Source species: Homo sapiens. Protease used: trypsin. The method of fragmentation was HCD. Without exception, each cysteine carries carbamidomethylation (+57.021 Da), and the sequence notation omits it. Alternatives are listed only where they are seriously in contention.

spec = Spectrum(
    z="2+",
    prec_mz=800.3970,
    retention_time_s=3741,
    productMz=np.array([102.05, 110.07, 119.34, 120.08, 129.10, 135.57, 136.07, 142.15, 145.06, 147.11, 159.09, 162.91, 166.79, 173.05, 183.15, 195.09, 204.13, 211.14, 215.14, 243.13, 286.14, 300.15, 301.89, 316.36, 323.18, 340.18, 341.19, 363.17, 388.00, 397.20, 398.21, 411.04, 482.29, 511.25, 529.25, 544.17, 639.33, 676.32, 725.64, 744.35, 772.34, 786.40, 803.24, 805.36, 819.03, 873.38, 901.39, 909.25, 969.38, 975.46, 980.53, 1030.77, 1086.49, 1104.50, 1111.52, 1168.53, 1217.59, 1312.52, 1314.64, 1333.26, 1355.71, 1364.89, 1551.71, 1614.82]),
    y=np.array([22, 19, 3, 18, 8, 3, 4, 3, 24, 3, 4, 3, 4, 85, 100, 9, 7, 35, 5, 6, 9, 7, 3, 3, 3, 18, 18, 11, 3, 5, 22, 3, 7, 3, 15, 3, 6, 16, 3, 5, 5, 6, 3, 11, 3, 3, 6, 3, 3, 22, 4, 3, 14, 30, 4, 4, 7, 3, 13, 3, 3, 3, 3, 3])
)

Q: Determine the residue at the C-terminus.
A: K, that is, lysine.

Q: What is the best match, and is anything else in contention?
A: [Carbamyl]-EIPIEGLEFMGHGK (99%)

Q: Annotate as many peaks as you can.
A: 147.11 [y1] | 204.13 [y2] | 341.19 [y3] | 398.21 [y4] | 529.25 [y5] | 676.32 [y6] | 805.36 [y7] | 975.46 [y9] | 1104.50 [y10] | 1217.59 [y11] | 1314.64 [y12] | 173.05 [b1] | 286.14 [b2] | 129.10 [y1-18] | 323.18 [y3-18] | 1086.49 [y10-18] | 145.06 [a1] | 183.15 [int(IP-28)] | 195.09 [int(GH)] | 211.14 [int(IP)] | 215.14 [int(IE-28)] | 243.13 [int(IE)] | 300.15 [int(IEG)] | 340.18 [int(PIE)] | 397.20 [int(PIEG)] | 639.33 [int(PIEGLE)] | 102.05 [immonium E] | 110.07 [immonium H] | 120.08 [immonium F]

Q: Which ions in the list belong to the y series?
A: y1, y2, y3, y4, y5, y6, y7, y9, y10, y11 and y12.